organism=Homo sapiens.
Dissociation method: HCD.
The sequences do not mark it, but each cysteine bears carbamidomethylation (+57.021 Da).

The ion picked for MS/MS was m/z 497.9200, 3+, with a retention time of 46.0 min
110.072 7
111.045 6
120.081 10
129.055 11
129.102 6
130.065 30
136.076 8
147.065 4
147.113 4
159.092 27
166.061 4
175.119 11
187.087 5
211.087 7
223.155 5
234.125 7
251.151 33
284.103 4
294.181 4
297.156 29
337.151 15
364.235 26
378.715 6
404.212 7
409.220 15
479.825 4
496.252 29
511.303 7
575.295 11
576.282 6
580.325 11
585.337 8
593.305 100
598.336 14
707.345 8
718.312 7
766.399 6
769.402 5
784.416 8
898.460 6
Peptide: LHLFSWNPSYAR picked at isotope +1 (prob. 90%)
Elemental formula: C71H99N19O17; Bond coverage: 9 of 11; Protein: Lactadherin (MFGE8, Q08431); Observed mass: 1490.738 Da (M+1 peak)
Fragment annotation:
y5 593.305
b2 251.151
y4 496.252
y5²⁺ 297.156
immonium W 159.092
b3 364.235
y3 409.220
b5 598.336
b5-H2O 580.325
y5-H2O 575.295
y1 175.119
immonium F 120.081
y6 707.345
immonium Y 136.076
b6 784.416
b4 511.303
immonium H 110.072
y5-NH3 576.282
b7 898.460
b6-H2O 766.399
a2 223.155